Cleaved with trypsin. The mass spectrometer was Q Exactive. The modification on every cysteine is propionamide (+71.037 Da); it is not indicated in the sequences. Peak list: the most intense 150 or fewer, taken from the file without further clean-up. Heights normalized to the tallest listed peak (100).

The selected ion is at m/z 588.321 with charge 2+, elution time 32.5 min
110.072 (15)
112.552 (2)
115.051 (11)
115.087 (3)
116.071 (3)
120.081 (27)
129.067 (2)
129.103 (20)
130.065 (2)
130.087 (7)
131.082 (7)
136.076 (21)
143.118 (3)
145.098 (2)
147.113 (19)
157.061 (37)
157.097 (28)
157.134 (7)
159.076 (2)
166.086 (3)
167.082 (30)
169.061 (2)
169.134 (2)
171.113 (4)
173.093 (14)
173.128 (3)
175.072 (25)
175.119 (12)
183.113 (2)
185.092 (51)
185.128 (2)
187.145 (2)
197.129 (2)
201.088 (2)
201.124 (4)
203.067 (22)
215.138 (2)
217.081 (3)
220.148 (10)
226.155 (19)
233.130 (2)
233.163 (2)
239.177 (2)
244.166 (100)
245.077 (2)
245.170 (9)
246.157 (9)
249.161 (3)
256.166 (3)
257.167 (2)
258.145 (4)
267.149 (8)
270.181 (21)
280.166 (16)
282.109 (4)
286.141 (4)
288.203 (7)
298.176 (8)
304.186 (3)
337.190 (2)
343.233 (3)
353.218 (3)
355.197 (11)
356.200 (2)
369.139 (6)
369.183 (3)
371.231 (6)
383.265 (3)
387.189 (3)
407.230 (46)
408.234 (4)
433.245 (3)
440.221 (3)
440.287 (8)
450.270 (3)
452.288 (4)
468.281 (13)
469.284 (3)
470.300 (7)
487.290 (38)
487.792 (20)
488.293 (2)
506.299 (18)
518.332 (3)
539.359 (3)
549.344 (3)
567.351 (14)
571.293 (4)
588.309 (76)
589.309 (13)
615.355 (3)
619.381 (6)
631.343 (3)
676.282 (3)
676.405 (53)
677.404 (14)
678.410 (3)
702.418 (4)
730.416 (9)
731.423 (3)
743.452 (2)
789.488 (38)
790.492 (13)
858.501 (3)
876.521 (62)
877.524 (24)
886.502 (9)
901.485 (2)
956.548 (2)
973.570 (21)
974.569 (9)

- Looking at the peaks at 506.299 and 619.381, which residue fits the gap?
  The residue mass of leucine or isoleucine (L/I) is 113.084, which matches the gap of 113.082.

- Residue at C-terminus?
  Lysine, symbol K.

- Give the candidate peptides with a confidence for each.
  SDPSLGIVYPK
Estimated confidence: confident

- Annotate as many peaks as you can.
  129.103 -> y1-H2O, 130.087 -> y1-NH3, 136.076 -> immonium Y, 143.118 -> LG-CO internal, 147.113 -> y1, 157.097 -> PS-CO internal, 167.082 -> PS-H2O internal, 171.113 -> LG internal, 173.128 -> SL-CO internal, 175.072 -> a2, 183.113 -> SL-H2O internal, 185.092 -> PS internal, 201.124 -> SL internal, 203.067 -> b2, 226.155 -> y2-H2O, 244.166 -> y2, 245.170 -> y2 13C, 258.145 -> SLG internal, 270.181 -> GIV internal, 280.166 -> PSL-H2O internal, 282.109 -> b3-H2O, 298.176 -> PSL internal, 355.197 -> PSLG internal, 356.200 -> PSLG internal 13C, 369.139 -> b4-H2O, 371.231 -> SLGI internal, 383.265 -> LGIV internal, 407.230 -> y3, 408.234 -> y3 13C, 433.245 -> GIVY internal, 468.281 -> PSLGI internal, 469.284 -> PSLGI internal 13C, 487.290 -> y9^2, 487.792 -> y9^2 13C, 488.293 -> y9^2 13C2, 506.299 -> y4, 567.351 -> PSLGIV internal, 619.381 -> y5, 676.405 -> y6, 677.404 -> y6 13C, 678.410 -> y6 13C2, 789.488 -> y7, 790.492 -> y7 13C, 876.521 -> y8, 877.524 -> y8 13C, 956.548 -> y9-NH3, 973.570 -> y9, 974.569 -> y9 13C